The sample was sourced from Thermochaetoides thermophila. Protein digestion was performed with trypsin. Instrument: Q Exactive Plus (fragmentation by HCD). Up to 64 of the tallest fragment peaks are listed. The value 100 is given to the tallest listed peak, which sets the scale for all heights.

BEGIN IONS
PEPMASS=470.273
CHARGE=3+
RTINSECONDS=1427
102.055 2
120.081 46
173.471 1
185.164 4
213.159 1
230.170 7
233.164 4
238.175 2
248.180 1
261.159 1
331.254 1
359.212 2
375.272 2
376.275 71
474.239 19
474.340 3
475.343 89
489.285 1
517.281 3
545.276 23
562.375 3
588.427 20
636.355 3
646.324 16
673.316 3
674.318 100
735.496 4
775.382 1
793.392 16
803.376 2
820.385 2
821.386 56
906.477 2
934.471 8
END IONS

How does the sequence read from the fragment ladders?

The precursor ion at m/z 470.273 carries charge 3+, so its neutral mass is 1407.797 Da.

y fragments, read from the C-terminus, starting with one water and one proton (19.018):
y1 376.275: +357.257 = K(+229.16)
y2 475.343: +99.068 = V
y3 588.427: +113.084 = L/I
y4 735.496: +147.069 = F
Interval from the last y ion to the full peptide (MH+): 673.31 = a gap of unknown composition

The b series goes from the N-terminus, and its starting value is a proton (1.007):
b1 359.212: +358.205 = E with the terminal +229.16
b2 474.239: +115.027 = D
b3 545.276: +71.037 = A
b4 674.318: +129.042 = E
b5 821.386: +147.068 = F
b6 934.471: +113.085 = L/I
Step from the final b ion to the whole peptide (MH+ - H2O): 456.32 = maybe K(+229.16) + V; order not shown

Matched to (+229.16)-EDAEFLVK(+229.16), 1407.802 Da calc. The masses do not tell L from I, so that choice is not read from the ladders.

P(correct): 99%
Labelled peaks: y1 +K(+229.16) = 376.275 | y2 +V = 475.343 | y2^2 = 238.175 | y3 +L = 588.427 | y4 +F = 735.496 | b1 +(+229.16)-E = 359.212 | b2 +D = 474.239 | b3 +A = 545.276 | b4 +E = 674.318 | b5 +F = 821.386 | b6 +L = 934.471 | b5-18 = 803.376 | a3 = 517.281 | a4 = 646.324 | a5 = 793.392 | a6 = 906.477 | LV-28 internal = 185.164 | LV internal = 213.159 | FL-28 internal = 233.164 | FL internal = 261.159 | immonium E = 102.055 | immonium F = 120.081 | cleaved tag = 230.170